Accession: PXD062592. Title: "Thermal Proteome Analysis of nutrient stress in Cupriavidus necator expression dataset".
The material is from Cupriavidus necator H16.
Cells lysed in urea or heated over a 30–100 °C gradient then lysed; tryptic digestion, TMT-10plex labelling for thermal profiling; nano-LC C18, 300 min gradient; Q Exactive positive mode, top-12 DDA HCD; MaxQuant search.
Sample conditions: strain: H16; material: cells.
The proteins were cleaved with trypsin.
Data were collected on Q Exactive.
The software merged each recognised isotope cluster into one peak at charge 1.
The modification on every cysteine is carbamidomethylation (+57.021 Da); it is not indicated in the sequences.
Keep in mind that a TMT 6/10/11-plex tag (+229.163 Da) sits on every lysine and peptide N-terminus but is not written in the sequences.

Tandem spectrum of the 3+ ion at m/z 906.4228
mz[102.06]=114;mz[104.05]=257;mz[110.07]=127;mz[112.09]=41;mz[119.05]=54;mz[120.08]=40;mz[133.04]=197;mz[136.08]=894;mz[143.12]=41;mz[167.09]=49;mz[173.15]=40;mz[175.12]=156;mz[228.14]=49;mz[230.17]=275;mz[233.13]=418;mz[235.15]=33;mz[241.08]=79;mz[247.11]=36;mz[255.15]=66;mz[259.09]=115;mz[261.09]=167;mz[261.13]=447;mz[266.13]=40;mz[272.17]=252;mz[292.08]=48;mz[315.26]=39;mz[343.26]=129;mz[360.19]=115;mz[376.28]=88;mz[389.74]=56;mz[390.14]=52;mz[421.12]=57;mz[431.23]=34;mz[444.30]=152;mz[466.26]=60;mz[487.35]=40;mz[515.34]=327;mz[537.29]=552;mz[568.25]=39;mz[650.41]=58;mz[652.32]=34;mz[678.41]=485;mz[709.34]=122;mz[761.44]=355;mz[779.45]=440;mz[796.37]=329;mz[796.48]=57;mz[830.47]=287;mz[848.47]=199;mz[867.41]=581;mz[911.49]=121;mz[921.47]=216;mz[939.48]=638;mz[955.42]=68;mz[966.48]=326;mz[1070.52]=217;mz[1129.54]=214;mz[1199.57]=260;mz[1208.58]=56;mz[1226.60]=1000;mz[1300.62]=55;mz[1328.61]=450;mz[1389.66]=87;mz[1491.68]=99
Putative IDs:
- LTAYTCMEEYPYVASGDAGHPR - 0.99
Modified residues: only the fixed ones
Chemical formula: C116[13C]4H178N29[15N]O38S2
Precursor mass error: +0.1 ppm
Share of listed intensity explained: 91%
Cleavages seen: 20 of 21
Precursor neutral mass: 2716.247 Da
Fragment ions:
mz[102.06]=114 <imm(E)>;mz[104.05]=257 <imm(M)>;mz[110.07]=127 <imm(H)>;mz[112.09]=41 <imm(R-NH3)>;mz[119.05]=54 <?>;mz[120.08]=40 <?>;mz[133.04]=197 <imm(C(cam))>;mz[136.08]=894 <imm(Y)>;mz[143.12]=41 <?>;mz[167.09]=49 <?>;mz[173.15]=40 <?>;mz[175.12]=156 <y1>;mz[228.14]=49 <?>;mz[230.17]=275 <tag ion>;mz[233.13]=418 <YP-CO internal>;mz[235.15]=33 <?>;mz[241.08]=79 <EE-H2O internal>;mz[247.11]=36 <?>;mz[255.15]=66 <y2-NH3>;mz[259.09]=115 <EE internal>;mz[261.09]=167 <ME internal>;mz[261.13]=447 <YP internal>;mz[266.13]=40 <AGH internal>;mz[272.17]=252 <y2>;mz[292.08]=48 <CM internal>;mz[315.26]=39 <a1>;mz[343.26]=129 <b1>;mz[360.19]=115 <PYV internal>;mz[376.28]=88 <?>;mz[389.74]=56 <?>;mz[390.14]=52 <MEE internal>;mz[421.12]=57 <CME internal>;mz[431.23]=34 <PYVA internal>;mz[444.30]=152 <b2>;mz[466.26]=60 <y4>;mz[487.35]=40 <a3>;mz[515.34]=327 <b3>;mz[537.29]=552 <y5>;mz[568.25]=39 <?>;mz[650.41]=58 <a4>;mz[652.32]=34 <y6>;mz[678.41]=485 <b4>;mz[709.34]=122 <y7>;mz[761.44]=355 <b5-H2O>;mz[779.45]=440 <b5>;mz[796.37]=329 <y8>;mz[796.48]=57 <?>;mz[830.47]=287 <?>;mz[848.47]=199 <?>;mz[867.41]=581 <y9>;mz[911.49]=121 <a6>;mz[921.47]=216 <b6-H2O>;mz[939.48]=638 <b6>;mz[955.42]=68 <?>;mz[966.48]=326 <y10>;mz[1070.52]=217 <b7>;mz[1129.54]=214 <y11>;mz[1199.57]=260 <b8>;mz[1208.58]=56 <y12-H2O>;mz[1226.60]=1000 <y12>;mz[1300.62]=55 <a9>;mz[1328.61]=450 <b9>;mz[1389.66]=87 <y13>;mz[1491.68]=99 <b10>